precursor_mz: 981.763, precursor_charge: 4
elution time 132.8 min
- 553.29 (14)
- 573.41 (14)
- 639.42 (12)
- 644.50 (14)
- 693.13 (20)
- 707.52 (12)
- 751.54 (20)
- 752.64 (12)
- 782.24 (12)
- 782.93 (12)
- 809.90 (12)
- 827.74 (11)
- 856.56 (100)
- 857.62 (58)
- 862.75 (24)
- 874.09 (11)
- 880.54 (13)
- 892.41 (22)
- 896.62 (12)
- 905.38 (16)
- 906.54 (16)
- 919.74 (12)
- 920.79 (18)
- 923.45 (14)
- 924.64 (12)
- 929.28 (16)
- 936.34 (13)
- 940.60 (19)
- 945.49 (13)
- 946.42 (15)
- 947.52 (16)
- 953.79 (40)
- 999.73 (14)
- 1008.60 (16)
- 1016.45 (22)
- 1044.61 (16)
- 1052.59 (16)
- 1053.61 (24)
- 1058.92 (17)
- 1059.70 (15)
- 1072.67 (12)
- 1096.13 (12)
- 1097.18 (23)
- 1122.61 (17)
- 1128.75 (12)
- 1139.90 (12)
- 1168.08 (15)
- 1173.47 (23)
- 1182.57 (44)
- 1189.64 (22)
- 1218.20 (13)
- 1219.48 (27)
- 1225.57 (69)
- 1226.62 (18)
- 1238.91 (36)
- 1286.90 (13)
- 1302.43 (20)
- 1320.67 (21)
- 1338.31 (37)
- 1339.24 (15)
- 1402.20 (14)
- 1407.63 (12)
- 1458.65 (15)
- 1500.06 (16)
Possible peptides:
  LHEEEIQELQAQIQEQ[+0.9840]HVQIDVDVSKPDLTAALR [less likely, 10%]
  LHEEEIQELQAQIQEQHVQ[+0.9840]IDVDVSKPDLTAALR [less likely, 10%]
  LHEEEIQELQAQIQ[+0.9840]EQHVQIDVDVSKPDLTAALR [less likely, 10%]
  LHEEEIQELQAQIQEQHVQIDVDVSKPDLTAALR isolated at M+1 [less likely, 5%]
What each peak is for the first candidate: 644.50 y6+ | 693.13 y13++ | 751.54 b6+ | 752.64 b6+ iso1 | 856.56 y8+ | 857.62 y8+ iso1 | 920.79 y17++ | 1008.60 b8+ | 1053.61 y19++ or y10-H2O+ | 1182.57 y21++ or y31+++ | 1225.57 y32+++ | 1238.91 y22++ | 1320.67 b11+ | 1338.31 y24++ | 1402.20 y25++ | 1500.06 y14+

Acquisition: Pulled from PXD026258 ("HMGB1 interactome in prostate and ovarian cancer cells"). The sample was obtained from Homo sapiens. Sample conditions: material: cancer cells. The enzyme used for digestion was trypsin. MS/MS on LTQ Orbitrap Velos, fragmentation by CID. MS2 resolution: low (0.5 m/z tolerance).